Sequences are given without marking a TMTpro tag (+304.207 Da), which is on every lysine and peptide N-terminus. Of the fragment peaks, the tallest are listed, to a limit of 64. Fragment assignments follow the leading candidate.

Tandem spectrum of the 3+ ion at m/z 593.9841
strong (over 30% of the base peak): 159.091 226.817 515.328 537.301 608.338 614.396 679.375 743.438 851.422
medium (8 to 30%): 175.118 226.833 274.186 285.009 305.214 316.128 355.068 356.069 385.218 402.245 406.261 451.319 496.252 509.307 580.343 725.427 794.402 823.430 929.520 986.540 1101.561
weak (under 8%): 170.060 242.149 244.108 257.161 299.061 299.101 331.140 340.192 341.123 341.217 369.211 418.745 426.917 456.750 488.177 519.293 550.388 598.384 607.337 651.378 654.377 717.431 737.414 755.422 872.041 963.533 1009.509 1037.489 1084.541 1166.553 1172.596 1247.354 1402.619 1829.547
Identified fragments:
175.118 y1 +R
274.186 y2 +V
402.245 y3 +Q
515.328 y4 +I
614.396 y5 +V
743.438 y6 +E
929.520 y7 +W
986.540 y8 +G
1101.561 y9 +N[+0.9840]
1172.596 y10 +A
406.261 b1 +T
537.301 b2 +M
608.338 b3 +A
679.375 b4 +A
794.402 b5 +N[+0.9840]
851.422 b6 +G
1166.553 b8 +WE
257.161 y2-NH3
385.218 y3-NH3
725.427 y6-H2O
456.750 y7-NH3++
1084.541 y9-NH3
519.293 b2-H2O
509.307 a2
580.343 a3
651.378 a4
823.430 a6
242.149 int(IQ)
244.108 int(GW)
316.128 int(WE)
341.217 int(VIQ)
488.177 int(N[+0.9840]GWE)
159.091 Imm-W
305.214 tag ion
Candidates:
1. TMAAN[+0.9840]GWEVIQVR	almost certain
Modified residues: deamidation on N5 | Molecular formula: C72[13C]7H127N19[15N]2O23S | Precursor error: -0.3 ppm | Explained intensity: 79% | Bonds covered: 12 of 12 | Source protein: Pyruvate dehydrogenase E1 component (ace, Q6MQR6) | Organism: Bdellovibrio bacteriovorus | Measured neutral mass: 1778.930 Da | Order not shown by the fragments: none

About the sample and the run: The peptides result from digestion with trypsin. What were the spectra measured on? Orbitrap Fusion Lumos.